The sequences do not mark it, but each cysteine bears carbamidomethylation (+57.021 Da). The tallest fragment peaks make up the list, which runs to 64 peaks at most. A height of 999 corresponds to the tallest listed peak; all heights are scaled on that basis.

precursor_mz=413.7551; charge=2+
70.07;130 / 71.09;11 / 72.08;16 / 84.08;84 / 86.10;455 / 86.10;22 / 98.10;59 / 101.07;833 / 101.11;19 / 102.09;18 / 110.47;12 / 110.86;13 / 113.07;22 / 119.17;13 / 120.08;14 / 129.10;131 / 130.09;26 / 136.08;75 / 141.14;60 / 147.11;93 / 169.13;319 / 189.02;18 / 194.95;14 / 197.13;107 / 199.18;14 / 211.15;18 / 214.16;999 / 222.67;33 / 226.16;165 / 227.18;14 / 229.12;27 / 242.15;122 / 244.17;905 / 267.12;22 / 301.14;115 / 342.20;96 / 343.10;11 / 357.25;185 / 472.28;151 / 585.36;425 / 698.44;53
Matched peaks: 70.07 = immonium P; 72.08 = immonium V; 84.08 = immonium K-NH3; 86.10 = immonium L/I; 101.07 = immonium Q; 101.11 = immonium K; 129.10 = y1-H2O; 130.09 = y1-NH3; 147.11 = y1; 226.16 = y2-H2O; 229.12 = b2; 244.17 = y2; 342.20 = b3
Best candidate: VEILQPK, 40%; else VELLQPK, 40%
Leucine and isoleucine cannot be told apart here.

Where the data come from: The sample analysed here came from Verticillium dahliae JR2. Sample details: strain: JR2; material: mycelium; medium: potato dextrose medium; time: 5 days growth; extract: GFP-Trap pull-down eluate. The protein sample was treated with trypsin for digestion. Measurements were performed with Q Exactive HF as the instrument. Note that fragments of known charge are reported as if singly charged.